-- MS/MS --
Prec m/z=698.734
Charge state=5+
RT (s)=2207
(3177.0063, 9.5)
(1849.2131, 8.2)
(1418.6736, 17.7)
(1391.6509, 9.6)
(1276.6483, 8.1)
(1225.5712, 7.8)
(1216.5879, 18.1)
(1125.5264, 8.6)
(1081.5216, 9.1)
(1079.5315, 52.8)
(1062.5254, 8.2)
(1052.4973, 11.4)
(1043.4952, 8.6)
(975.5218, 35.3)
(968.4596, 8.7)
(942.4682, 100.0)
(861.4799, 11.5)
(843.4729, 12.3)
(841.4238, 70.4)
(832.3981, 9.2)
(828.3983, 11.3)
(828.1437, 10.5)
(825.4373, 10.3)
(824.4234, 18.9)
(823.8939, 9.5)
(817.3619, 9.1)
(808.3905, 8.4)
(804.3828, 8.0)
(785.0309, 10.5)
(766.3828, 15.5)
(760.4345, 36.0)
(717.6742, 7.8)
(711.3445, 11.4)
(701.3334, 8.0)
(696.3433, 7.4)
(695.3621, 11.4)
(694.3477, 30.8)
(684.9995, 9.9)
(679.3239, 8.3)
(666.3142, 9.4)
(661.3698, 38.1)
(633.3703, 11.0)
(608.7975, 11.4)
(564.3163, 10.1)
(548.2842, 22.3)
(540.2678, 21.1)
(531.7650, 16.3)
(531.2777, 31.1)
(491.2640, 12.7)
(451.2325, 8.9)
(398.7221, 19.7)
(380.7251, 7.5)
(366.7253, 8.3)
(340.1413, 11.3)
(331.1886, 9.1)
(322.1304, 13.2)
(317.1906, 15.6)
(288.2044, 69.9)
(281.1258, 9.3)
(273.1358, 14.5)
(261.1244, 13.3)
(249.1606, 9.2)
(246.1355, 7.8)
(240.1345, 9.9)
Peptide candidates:
  YPIEHGIITNWDDM[Oxidation]EKIW[Oxidation]HHTFYNELR [low]
Precursor neutral mass: 3488.634 Da
Fragment assignments: 261.12 -> b2; 288.20 -> y2; 340.14 -> internal W[Oxidation]H; 540.27 -> y8^2+; 608.80 -> y9^2+; 679.32 -> b6-H2O; 694.35 -> y5; 701.33 -> y10-NH3^2+; 711.34 -> b12-H2O^2+; 766.38 -> y11^2+; 804.38 -> b19^3+; 841.42 -> y6; 942.47 -> y7; 968.46 -> y14^2+; 1079.53 -> y8; 1216.59 -> y9; 1418.67 -> y10

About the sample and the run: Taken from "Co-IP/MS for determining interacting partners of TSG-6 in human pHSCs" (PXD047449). This sample is of Homo sapiens origin. The sample: material: primary hepatic stellate cells; treatment: vehicle (PBS); time: 1 h; extract: anti-His tag co-immunoprecipitation. Protease: trypsin. Spectra were recorded on Orbitrap Fusion using HCD fragmentation.